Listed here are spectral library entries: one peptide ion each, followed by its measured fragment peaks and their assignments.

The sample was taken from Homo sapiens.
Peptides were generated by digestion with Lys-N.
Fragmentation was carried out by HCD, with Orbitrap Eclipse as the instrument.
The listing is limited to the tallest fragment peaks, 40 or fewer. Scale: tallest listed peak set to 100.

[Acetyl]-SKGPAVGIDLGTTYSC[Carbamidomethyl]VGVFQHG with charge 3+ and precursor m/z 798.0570
mass = 120.080 | intensity = 15 | label = F immonium
mass = 129.102 | intensity = 72
mass = 133.044 | intensity = 19 | label = C(cam) immonium
mass = 136.076 | intensity = 83 | label = Y immonium
mass = 213.098 | intensity = 65 | label = y2
mass = 229.024 | intensity = 63
mass = 237.124 | intensity = 17
mass = 324.131 | intensity = 14 | label = y3-NH3
mass = 354.217 | intensity = 12 | label = internal-KGPA
mass = 452.215 | intensity = 14 | label = y8²⁺
mass = 453.282 | intensity = 16
mass = 456.251 | intensity = 13
mass = 483.259 | intensity = 14 | label = b5
mass = 488.225 | intensity = 72 | label = y4
mass = 546.804 | intensity = 12
mass = 554.327 | intensity = 12 | label = a6
mass = 565.322 | intensity = 13
mass = 569.292 | intensity = 13
mass = 582.322 | intensity = 52 | label = b6
mass = 588.325 | intensity = 13
mass = 596.346 | intensity = 21
mass = 602.323 | intensity = 20
mass = 611.330 | intensity = 42 | label = b13-H2O²⁺
mass = 644.312 | intensity = 100 | label = y6
mass = 743.385 | intensity = 34 | label = y7
mass = 745.359 | intensity = 12
mass = 752.437 | intensity = 13 | label = b8
mass = 867.456 | intensity = 78 | label = b9
mass = 903.416 | intensity = 33 | label = y8
mass = 980.536 | intensity = 18 | label = b10
mass = 990.447 | intensity = 91 | label = y9
mass = 1037.561 | intensity = 19 | label = b11
mass = 1120.606 | intensity = 19 | label = b12-H2O
mass = 1121.600 | intensity = 19 | label = b12-NH3
mass = 1153.513 | intensity = 29 | label = y10
mass = 1203.646 | intensity = 18
mass = 1221.644 | intensity = 38 | label = b13-H2O
mass = 1239.651 | intensity = 16 | label = b13
mass = 1395.001 | intensity = 17
mass = 1412.645 | intensity = 15 | label = y13
How sure: 0.99

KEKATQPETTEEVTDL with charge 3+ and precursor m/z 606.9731
mass = 129.102 | intensity = 100
mass = 132.101 | intensity = 60 | label = y1
mass = 136.076 | intensity = 45
mass = 156.077 | intensity = 14
mass = 201.124 | intensity = 62 | label = internal-VT
mass = 212.092 | intensity = 14
mass = 217.082 | intensity = 66 | label = internal-TD
mass = 227.103 | intensity = 21 | label = internal-PE
mass = 229.039 | intensity = 31
mass = 229.117 | intensity = 18 | label = y2-H2O
mass = 247.128 | intensity = 81 | label = y2
mass = 328.151 | intensity = 14 | label = internal-PET
mass = 348.176 | intensity = 24 | label = y3
mass = 360.137 | intensity = 16
mass = 412.222 | intensity = 14
mass = 548.774 | intensity = 16
mass = 549.290 | intensity = 14
mass = 557.278 | intensity = 17
mass = 557.792 | intensity = 18 | label = b10²⁺
mass = 613.307 | intensity = 29 | label = b11-H2O²⁺
mass = 613.800 | intensity = 14 | label = b11-NH3²⁺
mass = 622.318 | intensity = 56 | label = b11²⁺
mass = 664.825 | intensity = 15
mass = 669.328 | intensity = 16
mass = 677.831 | intensity = 26 | label = b12-H2O²⁺
mass = 678.328 | intensity = 32 | label = b12-NH3²⁺
mass = 686.386 | intensity = 51 | label = b6
mass = 686.835 | intensity = 98 | label = b12²⁺
mass = 736.370 | intensity = 18 | label = b13²⁺
mass = 736.861 | intensity = 18
mass = 773.886 | intensity = 32
mass = 774.371 | intensity = 16
mass = 787.407 | intensity = 19
mass = 861.440 | intensity = 15
mass = 912.482 | intensity = 23 | label = b8
mass = 962.428 | intensity = 21
mass = 1013.522 | intensity = 18 | label = b9
mass = 1077.463 | intensity = 24
mass = 1115.560 | intensity = 15
mass = 1372.656 | intensity = 16 | label = b12
How sure: 0.90